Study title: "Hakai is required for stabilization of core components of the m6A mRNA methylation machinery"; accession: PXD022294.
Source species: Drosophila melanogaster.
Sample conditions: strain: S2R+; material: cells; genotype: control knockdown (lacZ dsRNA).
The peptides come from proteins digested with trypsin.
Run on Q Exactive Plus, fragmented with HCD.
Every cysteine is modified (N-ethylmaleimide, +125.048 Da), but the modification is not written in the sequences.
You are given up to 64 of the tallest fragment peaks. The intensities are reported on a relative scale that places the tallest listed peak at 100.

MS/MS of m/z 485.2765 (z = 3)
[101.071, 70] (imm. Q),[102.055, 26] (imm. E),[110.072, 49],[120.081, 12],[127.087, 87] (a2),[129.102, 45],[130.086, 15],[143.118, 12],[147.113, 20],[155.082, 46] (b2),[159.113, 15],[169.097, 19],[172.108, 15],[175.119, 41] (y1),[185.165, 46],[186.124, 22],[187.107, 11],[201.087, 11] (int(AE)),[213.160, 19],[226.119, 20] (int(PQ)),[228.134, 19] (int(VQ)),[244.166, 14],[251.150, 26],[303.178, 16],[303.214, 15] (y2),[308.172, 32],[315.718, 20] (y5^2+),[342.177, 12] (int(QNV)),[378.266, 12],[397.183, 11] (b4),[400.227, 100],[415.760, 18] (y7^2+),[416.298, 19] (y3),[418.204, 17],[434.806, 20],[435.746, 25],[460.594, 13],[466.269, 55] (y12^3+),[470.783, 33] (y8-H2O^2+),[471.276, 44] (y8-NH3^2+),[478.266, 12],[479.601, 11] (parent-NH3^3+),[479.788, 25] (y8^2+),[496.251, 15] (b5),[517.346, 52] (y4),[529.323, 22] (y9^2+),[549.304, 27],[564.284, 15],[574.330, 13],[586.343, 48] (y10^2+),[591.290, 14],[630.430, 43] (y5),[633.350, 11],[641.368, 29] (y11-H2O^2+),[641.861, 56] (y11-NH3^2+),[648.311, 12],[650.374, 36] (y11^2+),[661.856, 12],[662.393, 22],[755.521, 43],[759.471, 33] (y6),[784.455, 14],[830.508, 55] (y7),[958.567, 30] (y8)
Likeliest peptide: GPQNVQAELTLKR [99%]
Modifications: none; Formula: C62H108N20O20; Calculated monoisotopic mass: 1452.8049 Da; Error: +1.9 ppm; Explained intensity: 56%; Bond coverage: 12 of 12; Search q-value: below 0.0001